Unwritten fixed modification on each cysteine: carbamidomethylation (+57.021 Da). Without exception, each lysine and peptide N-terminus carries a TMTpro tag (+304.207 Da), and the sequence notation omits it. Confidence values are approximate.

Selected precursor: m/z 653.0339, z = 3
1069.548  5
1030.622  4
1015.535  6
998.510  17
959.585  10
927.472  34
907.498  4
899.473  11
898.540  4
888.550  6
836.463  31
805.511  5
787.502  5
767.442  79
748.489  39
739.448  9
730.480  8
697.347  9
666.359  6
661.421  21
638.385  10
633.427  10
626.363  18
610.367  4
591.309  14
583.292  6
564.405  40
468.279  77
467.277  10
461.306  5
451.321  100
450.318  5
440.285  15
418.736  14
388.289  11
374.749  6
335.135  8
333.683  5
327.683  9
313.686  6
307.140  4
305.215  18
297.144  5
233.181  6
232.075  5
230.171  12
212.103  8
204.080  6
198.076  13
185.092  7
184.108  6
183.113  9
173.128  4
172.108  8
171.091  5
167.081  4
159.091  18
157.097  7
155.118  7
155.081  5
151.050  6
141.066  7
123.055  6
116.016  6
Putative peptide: YWLCAAT[Dehydrated]GPSIK
Match probability: 0.90
Chemical formula: C79[13C]14H143N17[15N]4O22S; Monoisotopic mass: 1956.0788 Da; Bond coverage: 9 of 11; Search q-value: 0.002; Precursor neutral mass: 1956.080 Da
Fragment matches: T[Dehydrated]G-H2O internal = 123.06, T[Dehydrated]G internal = 141.07, AT[Dehydrated] internal = 155.08, PS-CO internal = 157.10, imm W = 159.09, PS-H2O internal = 167.08, PS internal = 185.09, CA-CO internal = 204.08, AT[Dehydrated]G internal = 212.10, CA internal = 232.08, whole tag = 305.22, y4^2 = 374.75, a1 = 440.29, y1 = 451.32, b1 = 468.28, y2 = 564.41, a2 = 626.36, y3-H2O = 633.43, y4-H2O = 730.48, a3 = 739.45, y4 = 748.49, b3 = 767.44, y5-H2O = 787.50, y5 = 805.51, y6 = 888.55, a4 = 899.47, b4 = 927.47, y7 = 959.59, b5 = 998.51, y8 = 1030.62, b6 = 1069.55

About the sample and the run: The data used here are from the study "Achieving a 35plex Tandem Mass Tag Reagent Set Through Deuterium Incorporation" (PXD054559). Organism of origin: Homo sapiens. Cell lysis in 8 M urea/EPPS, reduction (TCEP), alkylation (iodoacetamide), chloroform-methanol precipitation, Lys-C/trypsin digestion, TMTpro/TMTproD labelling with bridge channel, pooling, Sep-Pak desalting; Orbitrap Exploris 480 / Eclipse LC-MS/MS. The sample: material: cells. The digestion used trypsin. Peptide fragmentation: HCD.